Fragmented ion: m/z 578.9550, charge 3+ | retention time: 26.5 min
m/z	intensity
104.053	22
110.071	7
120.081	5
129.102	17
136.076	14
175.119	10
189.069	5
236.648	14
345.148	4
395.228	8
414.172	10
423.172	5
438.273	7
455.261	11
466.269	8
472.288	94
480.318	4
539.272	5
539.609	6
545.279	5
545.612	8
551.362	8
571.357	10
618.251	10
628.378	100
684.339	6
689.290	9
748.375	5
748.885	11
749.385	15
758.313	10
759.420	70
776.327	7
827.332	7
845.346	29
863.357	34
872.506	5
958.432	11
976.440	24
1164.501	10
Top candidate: KQCEEASSIMGVPSLR (confident)
Mods: none
Chemical formula: C71H123N21O25S2
Calculated mass: 1733.8440 Da
Bond coverage: 9 of 15
Protein's organism: Akkermansia muciniphila
Neutral mass: 1733.843 Da
Residues the ladder does not order: K1-E5, P13-L15
Peak assignments: 628.378 y(6) | 472.288 y(4) | 759.420 y(7) | 863.357 b(8) | 845.346 b(8)-H2O | 976.440 b(9) | 104.053 immonium M | 236.648 y(4) 2+ | 455.261 y(4)-NH3 | 958.432 b(9)-H2O | 1164.501 b(11) | 618.251 b(5) | 758.313 b(7)-H2O | 175.119 y(1) | 571.357 y(5) | 689.290 b(6) | 776.327 b(7) | 189.069 internal MG | 872.506 y(8) | 120.081 b(2)-H2O 2+ | 345.148 b(6) 2+

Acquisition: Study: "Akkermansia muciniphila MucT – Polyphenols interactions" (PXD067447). Sample from Akkermansia muciniphila ATCC BAA-835. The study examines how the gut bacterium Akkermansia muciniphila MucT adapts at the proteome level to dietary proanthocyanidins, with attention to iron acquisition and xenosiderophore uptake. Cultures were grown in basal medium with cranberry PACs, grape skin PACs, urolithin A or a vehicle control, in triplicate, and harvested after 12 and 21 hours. Conditions of this sample: strain: MucT (ATCC BAA-835); material: cells; medium: basal medium; treatment: vehicle control; time: 21 h. The protease here was trypsin. Precursors were fragmented using HCD; instrument: Orbitrap Exploris 480.